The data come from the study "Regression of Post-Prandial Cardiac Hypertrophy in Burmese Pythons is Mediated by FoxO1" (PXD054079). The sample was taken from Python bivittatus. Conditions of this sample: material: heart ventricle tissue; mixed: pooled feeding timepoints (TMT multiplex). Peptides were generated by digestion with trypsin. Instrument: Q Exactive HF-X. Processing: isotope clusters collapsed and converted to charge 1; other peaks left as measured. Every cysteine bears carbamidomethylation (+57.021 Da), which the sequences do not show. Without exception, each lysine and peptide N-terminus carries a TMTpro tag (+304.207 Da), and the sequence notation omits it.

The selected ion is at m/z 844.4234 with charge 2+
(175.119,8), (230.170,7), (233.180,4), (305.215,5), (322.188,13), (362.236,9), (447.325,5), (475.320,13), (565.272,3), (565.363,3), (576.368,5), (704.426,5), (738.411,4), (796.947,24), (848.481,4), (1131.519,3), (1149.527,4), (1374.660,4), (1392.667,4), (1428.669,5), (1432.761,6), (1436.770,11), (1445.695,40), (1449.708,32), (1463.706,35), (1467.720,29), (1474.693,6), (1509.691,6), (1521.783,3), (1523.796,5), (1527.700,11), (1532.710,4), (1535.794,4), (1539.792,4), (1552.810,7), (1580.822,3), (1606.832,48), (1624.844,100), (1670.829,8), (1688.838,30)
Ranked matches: {"GITQQQM[+31.9898]NEFR": "40%"}
Precursor neutral mass: 1686.832 Da
Identified fragments:
175.119,y1
305.215,intact tag
322.188,y2
362.236,b1
447.325,a2
475.320,b2
565.272,y4
576.368,b3
704.426,b4